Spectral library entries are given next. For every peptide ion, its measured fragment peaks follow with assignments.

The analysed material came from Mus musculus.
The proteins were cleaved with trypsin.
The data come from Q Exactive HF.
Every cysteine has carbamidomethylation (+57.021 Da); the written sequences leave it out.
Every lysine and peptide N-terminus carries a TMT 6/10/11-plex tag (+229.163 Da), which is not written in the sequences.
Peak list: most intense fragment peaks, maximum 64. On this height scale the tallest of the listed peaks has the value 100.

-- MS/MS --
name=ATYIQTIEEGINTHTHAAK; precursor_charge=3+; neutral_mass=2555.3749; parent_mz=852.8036
# m/e height assignment
102.056 12 immonium E
110.072 100 immonium H
120.081 11
136.076 40 immonium Y
141.102 14
169.097 9
169.134 11
175.119 7
182.081 14
183.149 10
186.124 6
187.071 7
193.098 7
197.129 15
204.135 31
209.140 9
211.145 8
227.103 14
230.170 64 intact tag
237.135 6
239.103 6
239.114 8
244.093 6
265.118 8
293.114 5
301.208 5 b1
301.244 9
303.203 17
306.156 12
310.213 15
324.155 7
329.239 19
376.276 26 y1
405.225 7
409.282 6
416.287 12
423.224 10
442.323 19
447.313 10 y2
489.288 6
513.361 33
518.351 11 y3
536.309 12
565.320 9 b3
574.377 6
602.373 14
612.428 28
655.409 9 y4
678.404 9 b4
701.442 14
726.473 20
756.459 6 y5
796.419 7
806.464 6 b5
810.409 8
821.445 11
838.505 12
855.516 16
907.511 6 b6
926.552 12
983.573 5
1112.618 6
1314.676 20
1482.767 8
Confidence in the match: 0.99

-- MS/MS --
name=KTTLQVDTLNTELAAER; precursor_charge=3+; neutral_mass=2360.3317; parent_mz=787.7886
# m/e height assignment
101.072 10 immonium Q
102.056 6 immonium E
112.088 7 immonium R-NH3
116.071 8
136.076 10
158.093 10 y1-NH3
175.119 63 y1
187.144 11 int(TL-CO)
201.088 6 int(AE)
215.140 7 int(TL)
216.098 13 int(NT)
228.135 6 int(QV)
230.171 61 intact tag
269.125 7
280.221 9
287.135 7 y2-NH3
294.218 7 b1 2+
330.744 10
344.742 15 b2 2+
358.173 8 y3-NH3
373.252 16
375.199 10 y3
376.276 13
381.268 32
386.261 7 b3-H2O 2+
395.266 60 b3 2+
415.797 6
437.811 42
446.236 18 y4
451.315 6
451.808 40 b4 2+
460.322 19
501.840 43
515.838 100 b5 2+
551.375 8
559.321 35 y5
565.372 20 b6 2+
587.432 13 b1
605.331 16
605.832 16
614.373 9 b7-NH3 2+
622.886 98 b7 2+
651.398 11
664.404 21 b8-H2O 2+
673.410 29 b8 2+
686.863 7
688.365 17 y6
688.474 8 b2
722.884 6
729.952 8 b9 2+
745.493 6
789.412 21 y7
789.525 13 b3
874.620 9 a4
886.430 14 y8-NH3
902.610 14 b4
903.456 38 y8
1016.539 20 y9
1030.669 14 b5
1087.639 7
1117.588 35 y10
1232.615 24 y11
1244.764 8 b7
1331.683 13 y12
Confidence in the match: 0.99